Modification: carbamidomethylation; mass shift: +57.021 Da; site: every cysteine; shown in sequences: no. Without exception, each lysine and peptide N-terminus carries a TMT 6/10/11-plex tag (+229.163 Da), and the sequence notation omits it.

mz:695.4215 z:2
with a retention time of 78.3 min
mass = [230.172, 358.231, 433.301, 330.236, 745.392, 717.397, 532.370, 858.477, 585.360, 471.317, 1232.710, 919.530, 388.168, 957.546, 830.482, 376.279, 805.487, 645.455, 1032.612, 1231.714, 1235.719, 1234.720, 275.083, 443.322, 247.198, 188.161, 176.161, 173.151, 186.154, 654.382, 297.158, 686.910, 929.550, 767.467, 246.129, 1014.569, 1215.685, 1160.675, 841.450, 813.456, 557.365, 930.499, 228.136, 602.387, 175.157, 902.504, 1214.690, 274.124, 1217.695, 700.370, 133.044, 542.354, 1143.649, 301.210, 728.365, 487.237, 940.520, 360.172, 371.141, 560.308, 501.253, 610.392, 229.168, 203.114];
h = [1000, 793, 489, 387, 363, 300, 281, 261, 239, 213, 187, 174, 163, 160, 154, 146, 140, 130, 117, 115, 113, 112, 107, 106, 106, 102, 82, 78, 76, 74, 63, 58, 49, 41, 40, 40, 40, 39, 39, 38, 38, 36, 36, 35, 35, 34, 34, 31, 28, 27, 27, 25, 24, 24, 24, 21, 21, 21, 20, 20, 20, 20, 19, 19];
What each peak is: 133.044 is C(cam) immonium, 228.136 is internal IN, 230.172 is tag ion, 246.129 is internal CL-CO, 274.124 is internal CL, 275.083 is internal NC, 330.236 is a1, 358.231 is b1, 376.279 is y1, 388.168 is internal INC, 433.301 is y2, 443.322 is a2, 471.317 is b2, 487.237 is internal NCLV, 501.253 is internal INCL, 532.370 is y3, 557.365 is a3, 585.360 is b3, 645.455 is y4, 686.910 is precursor-NH3(2+), 717.397 is a4, 728.365 is b4-NH3, 745.392 is b4, 805.487 is y5, 830.482 is a5, 841.450 is b5-NH3, 858.477 is b5, 902.504 is y6-NH3, 919.530 is y6, 929.550 is a6, 940.520 is b6-NH3, 957.546 is b6, 1014.569 is b7, 1032.612 is y7
Best candidate: QINCLVGK (0.99)
PTMs: only the fixed ones
Formula: C55[13C]8H110N14[15N]2O16S
Theoretical neutral mass: 1388.8216 Da
Intensity explained: 79%
Bonds covered: 7 of 7
Protein's organism: Desulfitobacterium hafniense
Residues whose order the peaks leave open: none

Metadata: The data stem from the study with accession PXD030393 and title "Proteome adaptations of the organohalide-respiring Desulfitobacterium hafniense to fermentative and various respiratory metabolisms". The sample was prepared from Desulfitobacterium hafniense DCB-2. The peptides come from proteins digested with trypsin. Instrument used: Orbitrap Fusion Lumos. Fragmentation used: HCD.